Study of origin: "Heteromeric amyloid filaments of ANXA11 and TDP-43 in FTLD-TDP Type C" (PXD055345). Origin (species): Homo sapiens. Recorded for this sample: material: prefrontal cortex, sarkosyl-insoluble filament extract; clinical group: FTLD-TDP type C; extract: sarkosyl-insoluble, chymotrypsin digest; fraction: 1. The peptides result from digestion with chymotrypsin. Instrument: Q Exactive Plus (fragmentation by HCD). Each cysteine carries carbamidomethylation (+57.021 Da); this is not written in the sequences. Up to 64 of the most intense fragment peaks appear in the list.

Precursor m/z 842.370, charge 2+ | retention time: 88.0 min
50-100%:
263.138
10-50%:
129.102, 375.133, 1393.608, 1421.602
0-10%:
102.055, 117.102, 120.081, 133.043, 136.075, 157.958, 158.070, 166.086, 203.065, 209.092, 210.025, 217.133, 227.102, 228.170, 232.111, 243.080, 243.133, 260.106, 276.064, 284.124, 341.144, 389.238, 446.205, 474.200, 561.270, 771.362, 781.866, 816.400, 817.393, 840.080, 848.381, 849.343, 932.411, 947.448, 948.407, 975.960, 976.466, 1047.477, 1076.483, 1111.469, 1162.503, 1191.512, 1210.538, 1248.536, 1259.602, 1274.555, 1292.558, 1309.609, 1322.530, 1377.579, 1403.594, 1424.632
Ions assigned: y1 (166.086), y2 (263.138), y9 (1111.469), y10 (1210.538), y11 (1309.609), y12 (1424.632), b2 (260.106), b3 (375.133), b4 (474.200), b7 (816.400), b8 (947.448), b9 (1076.483), b10 (1191.512), b11 (1292.558), b12 (1421.602), b11-H2O (1274.555), b12-H2O (1403.594), a2 (232.111), a4 (446.205), a12 (1393.608), internal-EP-H2O (209.092), internal-EP (227.102), internal-CD (276.064), E immonium (102.055), F immonium (120.081), C(cam) immonium (133.043)
Interpretation: VCDVVSRMEDTEPF [0.99]
PTMs: only the fixed ones
Source protein: Guanine nucleotide-binding protein G(o) subunit alpha (GNAO1, P09471)
Protein's organism: Homo sapiens
Neutral mass: 1682.725 Da
Residues the ladder does not order: V1-C2, S6-R7